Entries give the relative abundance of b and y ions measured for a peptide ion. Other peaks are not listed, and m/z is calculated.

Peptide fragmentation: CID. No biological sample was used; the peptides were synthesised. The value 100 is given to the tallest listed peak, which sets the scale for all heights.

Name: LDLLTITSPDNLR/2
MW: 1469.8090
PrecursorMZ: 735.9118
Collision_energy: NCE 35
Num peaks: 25
229.118 1 b_2
288.203 2 y_2
342.202 12 b_3
402.246 1 y_3
455.286 8 b_4
508.772 1 y_9++
517.273 1 y_4
556.334 13 b_5
565.314 1 y_10++
614.326 61 y_5
621.856 9 y_11++
669.418 33 b_6
679.370 1 y_12++
701.358 66 y_6
770.466 12 b_7
802.405 100 y_7
857.498 12 b_8
915.489 31 y_8
954.551 1 b_9
1016.537 41 y_9
1069.578 1 b_10
1129.621 6 y_10
1183.620 1 b_11
1242.705 1 y_11
1296.705 3 b_12

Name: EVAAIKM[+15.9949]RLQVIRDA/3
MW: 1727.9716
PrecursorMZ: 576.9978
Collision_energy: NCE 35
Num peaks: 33
181.095 1 y_3++
205.082 1 y_2
229.118 5 b_2
287.171 1 y_5++
300.155 4 b_3
351.201 1 y_6++
361.183 1 y_3
371.193 5 b_4
380.207 18 b_7++
458.258 6 b_8++
474.267 8 y_4
484.277 17 b_5
485.793 9 y_8++
514.800 18 b_9++
559.311 100 y_9++
573.336 1 y_5
612.372 3 b_6
623.358 28 y_10++
628.363 4 b_11++
679.900 37 y_11++
684.905 7 b_12++
701.394 9 y_6
715.419 34 y_12++
750.938 71 y_13++
759.407 7 b_7
762.956 15 b_13++
800.472 10 y_14++
814.478 2 y_7
820.469 20 b_14++
915.508 1 b_8
970.579 1 y_8
1156.651 1 b_10
1245.710 1 y_10

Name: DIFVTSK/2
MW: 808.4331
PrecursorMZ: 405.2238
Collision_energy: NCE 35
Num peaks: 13
147.113 1 y_1
229.118 32 b_2
234.145 1 y_2
291.168 1 y_5++
335.193 4 y_3
347.710 1 y_6++
376.187 4 b_3
434.261 8 y_4
475.255 2 b_4
576.303 1 b_5
581.329 100 y_5
663.335 1 b_6
694.413 1 y_6

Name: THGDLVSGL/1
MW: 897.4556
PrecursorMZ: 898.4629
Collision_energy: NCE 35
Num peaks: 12
276.155 1 y_3
296.135 1 b_3
375.224 2 y_4
411.162 9 b_4
488.308 2 y_5
524.246 27 b_5
603.335 1 y_6
623.315 100 b_6
660.356 8 y_7
710.347 36 b_7
767.368 25 b_8
797.415 5 y_8

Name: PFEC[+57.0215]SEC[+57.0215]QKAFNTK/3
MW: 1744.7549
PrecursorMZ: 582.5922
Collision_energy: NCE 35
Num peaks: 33
245.128 11 b_2
248.160 3 y_2
255.140 1 y_4++
354.706 1 y_6++
362.203 3 y_3
374.171 7 b_3
418.735 1 y_7++
498.750 6 y_8++
509.272 6 y_4
534.202 6 b_4
563.271 5 y_9++
580.309 1 y_5
606.788 6 y_10++
619.252 2 b_10++
621.234 1 b_5
686.803 34 y_11++
692.787 1 b_11++
708.404 5 y_6
750.276 7 b_6
751.324 100 y_12++
800.332 2 b_13++
824.858 67 y_13++
836.462 2 y_7
910.307 1 b_7
996.493 2 y_8
1038.366 2 b_8
1125.536 1 y_9
1166.460 1 b_9
1212.568 1 y_10
1237.498 1 b_10
1372.598 1 y_11
1384.566 1 b_11
1498.609 1 b_12

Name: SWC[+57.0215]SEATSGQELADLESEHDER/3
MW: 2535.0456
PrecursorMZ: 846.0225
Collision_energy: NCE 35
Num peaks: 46
274.119 7 b_2
278.627 1 y_4++
304.162 4 y_2
343.149 1 y_5++
386.665 1 y_6++
419.188 1 y_3
434.149 6 b_3
451.186 1 y_7++
507.728 1 y_8++
521.181 1 b_4
556.247 1 y_4
565.241 1 y_9++
600.760 2 y_10++
650.224 5 b_5
657.302 1 y_11++
685.290 2 y_5
721.261 7 b_6
772.322 3 y_6
785.853 5 y_13++
814.363 33 y_14++
822.309 4 b_7
857.879 26 y_15++
901.365 1 y_7
908.403 55 y_16++
909.341 14 b_8
943.922 66 y_17++
966.362 1 b_9
1008.443 25 y_18++
1014.449 3 y_8
1051.959 80 y_19++
1059.439 1 b_19++
1094.421 1 b_10
1116.953 2 b_20++
1129.476 2 y_9
1131.974 100 y_20++
1181.474 1 b_21++
1200.513 2 y_10
1223.463 1 b_11
1313.597 1 y_11
1336.547 1 b_12
1407.584 1 b_13
1442.639 1 y_12
1522.611 1 b_14
1570.698 1 y_13
1714.751 1 y_15
1764.738 1 b_16

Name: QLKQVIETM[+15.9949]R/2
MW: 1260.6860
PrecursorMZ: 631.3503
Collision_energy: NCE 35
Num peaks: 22
242.150 10 b_2
299.190 4 b_5++
322.154 4 y_2
333.168 1 y_5++
370.245 7 b_3
420.253 5 b_7++
423.202 49 y_3
498.303 11 b_4
510.779 79 y_8++
544.294 5 b_9++
552.245 62 y_4
567.321 31 y_9++
597.372 23 b_5
665.329 73 y_5
710.456 10 b_6
764.397 66 y_6
839.499 21 b_7
892.456 100 y_7
940.546 3 b_8
1020.551 33 y_8
1087.582 8 b_9
1133.635 4 y_9